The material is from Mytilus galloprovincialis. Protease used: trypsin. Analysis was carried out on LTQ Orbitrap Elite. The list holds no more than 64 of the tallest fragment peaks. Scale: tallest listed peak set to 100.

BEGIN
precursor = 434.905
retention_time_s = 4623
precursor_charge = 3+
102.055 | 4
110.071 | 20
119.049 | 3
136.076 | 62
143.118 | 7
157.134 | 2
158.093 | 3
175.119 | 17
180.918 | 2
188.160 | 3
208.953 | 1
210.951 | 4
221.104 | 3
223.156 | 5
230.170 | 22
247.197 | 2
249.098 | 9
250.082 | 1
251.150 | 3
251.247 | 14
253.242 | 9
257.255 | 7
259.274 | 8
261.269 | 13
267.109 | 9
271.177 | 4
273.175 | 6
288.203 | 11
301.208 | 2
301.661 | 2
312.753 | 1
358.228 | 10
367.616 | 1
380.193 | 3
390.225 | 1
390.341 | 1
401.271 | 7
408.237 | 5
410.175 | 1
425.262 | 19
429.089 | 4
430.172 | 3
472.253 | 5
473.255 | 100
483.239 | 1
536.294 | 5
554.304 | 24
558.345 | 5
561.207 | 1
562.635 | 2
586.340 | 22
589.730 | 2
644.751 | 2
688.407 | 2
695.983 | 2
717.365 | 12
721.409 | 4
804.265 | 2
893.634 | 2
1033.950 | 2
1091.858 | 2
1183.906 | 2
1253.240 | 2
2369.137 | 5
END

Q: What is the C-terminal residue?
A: R = arginine.

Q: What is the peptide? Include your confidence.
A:
1. [TMT6plex]-AGDLYEHIR: 99%

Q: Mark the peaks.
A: {"473.255": "b3", "136.076": "imm Y", "554.304": "y4", "230.170": "tag ion", "586.340": "b4", "110.071": "imm H", "425.262": "y3", "175.119": "y1", "717.365": "y5", "288.203": "y2", "358.228": "b2", "267.109": "int(EH)", "249.098": "int(EH-H2O)", "408.237": "y3-NH3", "558.345": "a4", "536.294": "y4-H2O", "223.156": "int(HI-CO)", "102.055": "imm E", "271.177": "y2-NH3", "251.150": "int(HI)", "430.172": "int(YEH)", "380.193": "int(EHI)", "158.093": "y1-NH3", "301.208": "b1"}

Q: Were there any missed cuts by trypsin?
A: Zero missed sites.

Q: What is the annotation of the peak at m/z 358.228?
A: m/z 358.228 is assigned as b2, that is, the first 2 residues (AG), charge 1+.

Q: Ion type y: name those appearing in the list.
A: y1, y2, y3, y4 and y5.